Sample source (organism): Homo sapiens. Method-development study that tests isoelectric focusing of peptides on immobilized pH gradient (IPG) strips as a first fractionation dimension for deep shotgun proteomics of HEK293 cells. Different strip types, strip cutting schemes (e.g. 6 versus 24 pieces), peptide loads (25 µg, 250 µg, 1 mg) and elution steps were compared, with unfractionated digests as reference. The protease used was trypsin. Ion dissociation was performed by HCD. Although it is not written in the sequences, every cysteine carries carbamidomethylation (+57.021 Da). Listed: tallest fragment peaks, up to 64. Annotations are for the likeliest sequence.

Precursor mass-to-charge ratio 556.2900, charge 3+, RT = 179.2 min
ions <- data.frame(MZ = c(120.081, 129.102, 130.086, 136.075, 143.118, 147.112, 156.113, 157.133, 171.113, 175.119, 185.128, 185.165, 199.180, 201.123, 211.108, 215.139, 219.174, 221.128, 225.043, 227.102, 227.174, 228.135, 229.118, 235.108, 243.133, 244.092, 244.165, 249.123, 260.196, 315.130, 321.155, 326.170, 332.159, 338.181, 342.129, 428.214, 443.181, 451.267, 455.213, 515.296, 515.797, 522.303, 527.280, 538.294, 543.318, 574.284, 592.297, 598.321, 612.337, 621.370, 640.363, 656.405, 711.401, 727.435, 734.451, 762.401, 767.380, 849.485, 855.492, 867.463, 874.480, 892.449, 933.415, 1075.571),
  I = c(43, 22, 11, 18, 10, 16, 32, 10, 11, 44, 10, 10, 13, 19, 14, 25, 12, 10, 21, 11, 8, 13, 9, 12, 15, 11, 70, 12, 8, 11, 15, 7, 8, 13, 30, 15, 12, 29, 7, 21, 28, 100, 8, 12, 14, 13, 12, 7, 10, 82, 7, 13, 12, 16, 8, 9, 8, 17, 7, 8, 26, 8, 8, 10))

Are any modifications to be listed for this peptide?
No, there is none to report.

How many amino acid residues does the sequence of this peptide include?
Peptide length = 14 residues.

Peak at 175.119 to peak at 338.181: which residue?
Between the peaks lies a gap of 163.062, matching tyrosine (Y), for which the residue mass is 163.063.

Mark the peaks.
ion	m/z
y4+	522.303
y5+	621.370
y1+	175.119
imm. F	120.081
internal PED	342.129
y3+	451.267
a2+	215.139
internal DI-CO	201.123
imm. Y	136.075
y7+	849.485
b2+	243.133
y2-NH3+	321.155
b5-H2O+	574.284
y2+	338.181
b5+	592.297
y9++	538.294
internal TF	249.123
internal PE	227.102
internal VA	171.113
internal AL	185.128
internal TF-CO	221.128
internal VA-CO	143.118
y9+	1075.571
internal AL-CO	157.133
internal DI	229.118
y6+	734.451
b8+	933.415
b3-H2O+	326.170
internal PEDI	455.213

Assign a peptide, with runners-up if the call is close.
LETFTPEDIVALYR
Match confidence: 0.99

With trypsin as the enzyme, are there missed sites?
None present.

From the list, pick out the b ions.
b2, b5 and b8.